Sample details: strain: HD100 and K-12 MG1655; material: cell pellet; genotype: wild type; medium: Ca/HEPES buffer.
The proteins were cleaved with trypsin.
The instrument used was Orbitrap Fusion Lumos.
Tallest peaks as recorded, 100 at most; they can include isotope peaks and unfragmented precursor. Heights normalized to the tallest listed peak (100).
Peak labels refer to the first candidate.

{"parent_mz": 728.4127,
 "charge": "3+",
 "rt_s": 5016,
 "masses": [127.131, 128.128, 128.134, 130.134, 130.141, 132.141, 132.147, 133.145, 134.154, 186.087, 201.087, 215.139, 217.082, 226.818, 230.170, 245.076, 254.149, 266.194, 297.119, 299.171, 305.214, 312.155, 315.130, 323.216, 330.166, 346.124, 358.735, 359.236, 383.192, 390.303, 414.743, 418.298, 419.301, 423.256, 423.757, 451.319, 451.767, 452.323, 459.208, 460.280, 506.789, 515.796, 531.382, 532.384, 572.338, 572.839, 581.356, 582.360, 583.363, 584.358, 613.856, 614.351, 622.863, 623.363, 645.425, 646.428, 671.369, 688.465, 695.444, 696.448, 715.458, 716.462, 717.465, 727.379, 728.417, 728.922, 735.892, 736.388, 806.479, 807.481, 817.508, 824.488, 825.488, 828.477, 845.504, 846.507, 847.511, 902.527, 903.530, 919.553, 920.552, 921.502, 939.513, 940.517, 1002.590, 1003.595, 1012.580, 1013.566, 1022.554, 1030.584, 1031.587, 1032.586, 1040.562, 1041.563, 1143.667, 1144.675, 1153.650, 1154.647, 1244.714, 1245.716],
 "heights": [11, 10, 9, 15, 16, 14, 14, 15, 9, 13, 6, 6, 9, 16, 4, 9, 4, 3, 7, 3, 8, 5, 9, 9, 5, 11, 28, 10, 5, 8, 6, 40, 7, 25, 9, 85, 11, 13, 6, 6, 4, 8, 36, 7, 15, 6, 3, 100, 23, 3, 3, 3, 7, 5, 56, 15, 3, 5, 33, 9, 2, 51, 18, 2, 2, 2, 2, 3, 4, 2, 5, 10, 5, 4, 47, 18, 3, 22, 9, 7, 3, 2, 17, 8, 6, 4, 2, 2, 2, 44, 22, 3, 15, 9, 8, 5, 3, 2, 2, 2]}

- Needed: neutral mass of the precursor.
  The value is 2182.216 Da, the product of (m/z − 1.00728) and 3.

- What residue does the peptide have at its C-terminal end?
  K, that is, lysine.

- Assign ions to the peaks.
  m/z 451.32: y1
m/z 582.36: y2
m/z 695.44: y3
m/z 824.49: y4
m/z 939.51: y5
m/z 1040.56: y6
m/z 1153.65: y7
m/z 418.30: b1
m/z 531.38: b2
m/z 645.43: b3
m/z 716.46: b4
m/z 845.50: b5
m/z 902.53: b6
m/z 1030.58: b7
m/z 1143.67: b8
m/z 1244.71: b9
m/z 806.48: y4-H2O
m/z 921.50: y5-H2O
m/z 1022.55: y6-H2O
m/z 828.48: b5-NH3
m/z 1012.58: b7-H2O
m/z 1013.57: b7-NH3
m/z 390.30: a1
m/z 688.47: a4
m/z 817.51: a5
m/z 1002.59: a7
m/z 728.42: precursor+++
m/z 186.09: internal-NA
m/z 201.09: internal-AE
m/z 215.14: internal-LT
m/z 217.08: internal-TD
m/z 245.08: internal-DE
m/z 297.12: internal-NAE-H2O
m/z 299.17: internal-INA
m/z 312.16: internal-LTD-H2O
m/z 315.13: internal-NAE
m/z 330.17: internal-LTD
m/z 346.12: internal-TDE
m/z 459.21: internal-LTDE
m/z 305.21: cleaved tag
m/z 127.13: reporter ion
m/z 128.13: reporter ion
m/z 128.13: reporter ion
m/z 130.13: reporter ion
m/z 130.14: reporter ion
m/z 132.14: reporter ion
m/z 132.15: reporter ion
m/z 133.15: reporter ion
m/z 134.15: reporter ion
m/z 419.30: b1 M+1
m/z 452.32: y1 M+1
m/z 532.38: b2 M+1
m/z 583.36: y2 M+1
m/z 646.43: b3 M+1
m/z 696.45: y3 M+1
m/z 717.47: b4 M+1
m/z 807.48: y4-H2O M+1
m/z 825.49: y4 M+1
m/z 846.51: b5 M+1
m/z 847.51: b5 M+2
m/z 903.53: b6 M+1
m/z 940.52: y5 M+1
m/z 1003.60: a7 M+1
m/z 1031.59: b7 M+1
m/z 1032.59: b7 M+2
m/z 1041.56: y6 M+1
m/z 1144.68: b8 M+1
m/z 1154.65: y7 M+1
m/z 1245.72: b9 M+1

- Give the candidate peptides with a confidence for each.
    (tmtpro)-IINAEGQLTDELMK(tmtpro) | 0.99

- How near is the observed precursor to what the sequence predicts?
  Calculated m/z 728.4128 implies an error of -0.1 ppm.

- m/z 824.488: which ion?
  That's y4 at m/z 824.488, in other words the last 4 residues (ELMK), charge 1+.

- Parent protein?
  Putative flavoprotein (Bd1997, Q6MLL1), residues 146 to 159.